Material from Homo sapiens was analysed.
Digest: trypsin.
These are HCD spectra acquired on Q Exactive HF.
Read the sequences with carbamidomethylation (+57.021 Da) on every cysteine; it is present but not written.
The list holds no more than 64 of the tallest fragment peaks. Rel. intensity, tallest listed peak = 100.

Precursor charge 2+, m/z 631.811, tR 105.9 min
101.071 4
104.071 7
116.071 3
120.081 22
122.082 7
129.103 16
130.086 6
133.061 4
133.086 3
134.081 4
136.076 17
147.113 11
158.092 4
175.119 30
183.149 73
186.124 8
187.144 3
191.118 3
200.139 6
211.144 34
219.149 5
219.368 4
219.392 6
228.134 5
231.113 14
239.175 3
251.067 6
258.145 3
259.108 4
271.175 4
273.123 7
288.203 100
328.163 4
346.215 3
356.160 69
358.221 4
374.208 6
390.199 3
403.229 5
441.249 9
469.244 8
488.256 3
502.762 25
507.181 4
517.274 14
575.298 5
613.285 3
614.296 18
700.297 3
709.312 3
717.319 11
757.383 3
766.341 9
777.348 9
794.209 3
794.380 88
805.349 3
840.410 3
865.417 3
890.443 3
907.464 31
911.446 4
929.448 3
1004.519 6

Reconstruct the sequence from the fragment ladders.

In neutral form, the 2+ precursor at m/z 631.811 has a mass of 1261.607 Da.

From the C-terminus, the y series, with water plus one proton (19.018) as its origin:
y1 175.119: +156.101 = R
y2 288.203: +113.084 = L/I
y3 403.229: +115.026 = D
y4 517.274: +114.045 = N
y6 794.380: +277.106 = a gap consistent with N + Y
y7 907.464: +113.084 = L/I
y8 1004.519: +97.055 = P
Gap between the last y ion and the whole peptide (MH+): 258.10 = a mass that would fit E + E

b ions, from the N-terminus, starting at a proton (1.007):
b2 259.108: +258.101 = a mass that would fit E + E
b3 356.160: +97.052 = P
b4 469.244: +113.084 = L/I

Reading, N- to C-terminus: {258.101}PL{277.106}NDLR (unresolved stretches are given as masses). Read L as L or I.

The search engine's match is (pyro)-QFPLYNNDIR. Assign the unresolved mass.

Gap 258.101 -> (pyro)-QF (258.100)
Gap 277.106 -> YN (277.106)
The peptide's calculated mass is 1261.609 Da.

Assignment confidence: 99%
Fragment annotation:
- y2, 288.203
- y6, 794.380
- internal-PL-CO, 183.149
- b3, 356.160
- internal-PL, 211.144
- y7, 907.464
- y1, 175.119
- y8 2+, 502.762
- imm. F, 120.081
- b5-H2O, 614.296
- imm. Y, 136.076
- a2, 231.113
- y4, 517.274
- internal-PLYNND, 717.319
- a4, 441.249
- y6-NH3, 777.348
- b4, 469.244
- y8, 1004.519
- internal-PLY, 374.208
- y3, 403.229
- internal-YNND, 507.181
- a3, 328.163
- y1-NH3, 158.092
- imm. Q, 101.071
- y2-NH3, 271.175
- b2, 259.108
- y7-NH3, 890.443